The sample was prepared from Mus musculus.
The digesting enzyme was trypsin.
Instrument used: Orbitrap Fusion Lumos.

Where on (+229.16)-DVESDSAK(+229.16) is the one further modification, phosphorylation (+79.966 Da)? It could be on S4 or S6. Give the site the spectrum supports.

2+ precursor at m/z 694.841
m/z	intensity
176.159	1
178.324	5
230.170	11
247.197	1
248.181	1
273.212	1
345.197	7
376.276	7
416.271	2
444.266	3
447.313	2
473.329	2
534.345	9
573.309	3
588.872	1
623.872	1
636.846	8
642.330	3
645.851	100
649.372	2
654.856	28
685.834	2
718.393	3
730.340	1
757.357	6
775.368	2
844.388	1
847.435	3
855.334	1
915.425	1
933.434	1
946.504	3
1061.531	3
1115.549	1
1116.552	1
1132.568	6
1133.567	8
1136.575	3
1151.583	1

Putting the modification on S4 matches y3 at 534.345, y4 at 649.372 and b5 at 855.334; putting it on S6 does not. It sits on S4: (+229.16)-DVES(+79.97)DSAK(+229.16).

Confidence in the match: 0.99
Peak annotations:
cleaved tag	230.170
b1	345.197
y1	376.276
a2	416.271
b2	444.266
y2	447.313
y3	534.345
b3	573.309
b4-H3PO4	642.330
precursor-H3PO4^2	645.851
y4	649.372
precursor-H2O^2	685.834
y5-H3PO4	718.393
b5-H3PO4	757.357
b6-H3PO4	844.388
y6-H3PO4	847.435
b5	855.334
b7-H3PO4	915.425
y7-H3PO4	946.504